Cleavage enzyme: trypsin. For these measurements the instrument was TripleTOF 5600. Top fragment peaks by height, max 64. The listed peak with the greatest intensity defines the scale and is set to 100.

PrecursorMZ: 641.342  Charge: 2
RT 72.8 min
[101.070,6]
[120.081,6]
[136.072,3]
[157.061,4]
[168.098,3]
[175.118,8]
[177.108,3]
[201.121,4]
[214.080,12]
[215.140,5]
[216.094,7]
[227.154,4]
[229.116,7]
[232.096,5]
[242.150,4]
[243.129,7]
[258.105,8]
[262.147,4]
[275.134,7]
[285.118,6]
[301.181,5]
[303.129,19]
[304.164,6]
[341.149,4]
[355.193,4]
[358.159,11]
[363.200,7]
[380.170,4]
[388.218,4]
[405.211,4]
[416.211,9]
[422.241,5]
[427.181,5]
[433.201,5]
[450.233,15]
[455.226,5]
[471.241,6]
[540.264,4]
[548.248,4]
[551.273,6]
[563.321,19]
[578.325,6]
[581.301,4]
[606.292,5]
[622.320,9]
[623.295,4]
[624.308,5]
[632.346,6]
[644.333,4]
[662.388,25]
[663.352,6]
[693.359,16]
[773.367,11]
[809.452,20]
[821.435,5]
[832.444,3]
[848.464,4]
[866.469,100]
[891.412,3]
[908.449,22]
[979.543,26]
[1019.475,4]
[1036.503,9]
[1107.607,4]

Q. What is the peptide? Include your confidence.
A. SSGALGFVLSTSR
Confidence: 99%

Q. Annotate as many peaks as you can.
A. 120.081 (immonium F), 157.061 (b2-H2O), 175.118 (y1), 201.121 (int(LS)), 214.080 (b3-H2O), 232.096 (b3), 242.150 (int(GAL)), 262.147 (y2), 275.134 (a4), 285.118 (b4-H2O), 303.129 (b4), 304.164 (int(GFV)), 363.200 (y3), 388.218 (a5), 416.211 (b5), 433.201 (y4-NH3), 450.233 (y4), 455.226 (b6-H2O), 563.321 (y5), 632.346 (precursor-H2O^2), 662.388 (y6), 809.452 (y7), 832.444 (b9), 848.464 (y8-H2O), 866.469 (y8), 979.543 (y9), 1107.607 (y11)
Apparently also in the isolation window: IEDLSSQIQSQAAEQFK (3+), giving 358.159 (b3), 422.241 (y3), 471.241 (b4), 622.320 (y5), 693.359 (y6), 773.367 (b7), 908.449 (y8), 1036.503 (y9)